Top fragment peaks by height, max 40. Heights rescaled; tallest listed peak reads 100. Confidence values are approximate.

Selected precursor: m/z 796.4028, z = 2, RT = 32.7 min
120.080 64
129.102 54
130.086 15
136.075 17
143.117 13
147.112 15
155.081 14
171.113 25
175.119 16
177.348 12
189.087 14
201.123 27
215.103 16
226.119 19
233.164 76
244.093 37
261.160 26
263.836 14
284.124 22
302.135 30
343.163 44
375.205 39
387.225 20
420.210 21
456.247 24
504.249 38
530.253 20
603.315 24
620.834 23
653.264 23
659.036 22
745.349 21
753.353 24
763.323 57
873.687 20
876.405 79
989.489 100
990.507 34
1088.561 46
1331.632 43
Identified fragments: F immonium 120.080, y1-H2O 129.102, y1-NH3 130.086, y1 147.112, a2 233.164, int NE 244.093, b2 261.160, int NEV 343.163, b3 375.205, y4 420.210, int INEV 456.247, b4 504.249, b5 603.315, y7 763.323, y8 876.405, y9 989.489, y10 1088.561, y12 1331.632
Hits: {"FINEVILNNDGESK": "99%"}
Modified residues: none
Cleavages seen: 8 of 13
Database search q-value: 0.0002
Species: Anaerostipes caccae

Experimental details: The study covers Anaerostipes caccae and Pseudoramibacter alactolyticus. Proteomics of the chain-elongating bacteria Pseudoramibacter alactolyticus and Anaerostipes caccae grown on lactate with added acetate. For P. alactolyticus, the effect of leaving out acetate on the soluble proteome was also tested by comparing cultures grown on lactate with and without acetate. Conditions of this sample: material: cells; time: mid-exponential phase. Proteolysis was carried out with trypsin. Mass spectrometer Q Exactive, fragmentation HCD.